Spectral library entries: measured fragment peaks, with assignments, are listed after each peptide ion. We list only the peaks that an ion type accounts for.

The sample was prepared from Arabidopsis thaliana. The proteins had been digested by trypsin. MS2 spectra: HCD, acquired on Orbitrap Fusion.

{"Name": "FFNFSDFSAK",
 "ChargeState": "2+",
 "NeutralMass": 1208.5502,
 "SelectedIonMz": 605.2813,
 "mass": [87.0551,120.0805,129.1018,130.0860,147.1123,159.0765,218.1490,234.1238,262.1192,267.1497,295.1443,305.1820,409.1864,452.2523,567.2802,654.3096,801.3835,898.4084,915.4208],
 "ab": [2,100,8,2,6,4,4,4,7,44,11,9,6,7,5,11,8,4,8],
 "label": ["imm N","imm F","y1-H2O","y1-NH3","y1","SA internal","y2","FN-CO internal","FN internal","a2","b2","y3","b3","y4","y5","y6","y7","y8-NH3","y8"]}
Estimated confidence: 99%

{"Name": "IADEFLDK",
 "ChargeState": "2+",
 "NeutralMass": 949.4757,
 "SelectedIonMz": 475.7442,
 "mass": [86.0961,120.0811,129.1012,147.1131,157.1333,185.1286,245.0770,262.1400,316.1137,375.2238,392.1446,463.1801,522.2939,651.3332,766.3611,837.3993],
 "ab": [100,5,4,8,24,12,12,16,9,13,15,6,10,6,30,38],
 "label": ["imm L/I","imm F","y1-H2O","y1","a2","b2","DE internal","y2","ADE internal","y3","DEF internal","ADEF internal","y4","y5","y6","y7"]}
Estimated confidence: 99%

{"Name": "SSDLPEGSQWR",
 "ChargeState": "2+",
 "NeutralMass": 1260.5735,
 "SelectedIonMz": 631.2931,
 "mass": [147.0759,157.0603,175.0709,175.1185,199.1073,227.1023,272.0874,284.1236,290.0980,361.1983,375.1870,385.1718,403.1822,421.2001,430.2059,486.7475,489.2580,499.2135,576.2875,633.3086,744.3417,762.3508,841.3922,842.3757,859.4028,972.4864,1087.5132],
 "ab": [3,5,3,3,2,3,25,1,42,2,6,1,3,2,24,1,1,1,2,16,1,12,3,3,100,4,3],
 "label": ["a2","b2-H2O","b2","y1","PE-CO internal","PE internal","b3-H2O","PEG internal","b3","y2","a4","b4-H2O","b4","y7-H2O^2","y7^2","y8^2","y3","PEGSQ internal","y4","y5","y6-H2O","y6","y7-H2O","y7-NH3","y7","y8","y9"]}
Estimated confidence: 99%

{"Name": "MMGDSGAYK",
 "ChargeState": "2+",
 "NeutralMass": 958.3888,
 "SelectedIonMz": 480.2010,
 "mass": [84.0808,104.0526,129.1022,136.0755,147.1126,216.0978,235.0932,263.0883,292.1650,310.1763,379.1640,381.2136,438.2320,525.2667,640.2911,679.3029,697.3154,828.3558],
 "ab": [5,84,11,12,10,4,56,9,4,29,5,7,4,36,8,3,100,55],
 "label": ["imm K-NH3","imm M","y1-H2O","imm Y","y1","SGA internal","a2","b2","y2-H2O","y2","SGAY internal","y3","y4","y5","y6","y7-H2O","y7","y8"]}
Estimated confidence: 99%